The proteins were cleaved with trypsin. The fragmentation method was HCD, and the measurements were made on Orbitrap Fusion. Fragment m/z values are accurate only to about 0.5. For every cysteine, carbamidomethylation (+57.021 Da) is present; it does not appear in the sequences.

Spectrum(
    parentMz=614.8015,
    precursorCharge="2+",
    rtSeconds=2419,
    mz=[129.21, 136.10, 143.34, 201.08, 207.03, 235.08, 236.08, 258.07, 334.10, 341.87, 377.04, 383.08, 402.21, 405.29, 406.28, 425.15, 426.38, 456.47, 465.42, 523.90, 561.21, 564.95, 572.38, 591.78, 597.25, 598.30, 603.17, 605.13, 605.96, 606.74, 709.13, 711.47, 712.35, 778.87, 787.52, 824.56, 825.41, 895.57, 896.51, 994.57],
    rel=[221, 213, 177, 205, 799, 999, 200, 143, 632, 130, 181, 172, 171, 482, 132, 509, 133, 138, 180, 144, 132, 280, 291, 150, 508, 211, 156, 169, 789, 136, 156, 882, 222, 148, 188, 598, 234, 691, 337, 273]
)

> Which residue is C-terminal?
That is serine (S).

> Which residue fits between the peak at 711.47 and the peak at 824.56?
The spacing comes out at 113.09. That corresponds to leucine or isoleucine (L/I), residue mass 113.08.

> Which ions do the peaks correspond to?
136.10 [imm Y], 207.03 [a2], 235.08 [b2], 334.10 [b3], 405.29 [b4], 406.28 [b4 iso1], 425.15 [y3], 597.25 [y5], 598.30 [y5 iso1], 605.96 [parent-H2O++], 711.47 [y6], 712.35 [y6 iso1], 787.52 [b8-NH3], 824.56 [y7], 825.41 [y7 iso1], 895.57 [y8], 896.51 [y8 iso1], 994.57 [y9]

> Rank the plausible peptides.
AYVAINGDYRS
Chance of being right: 99%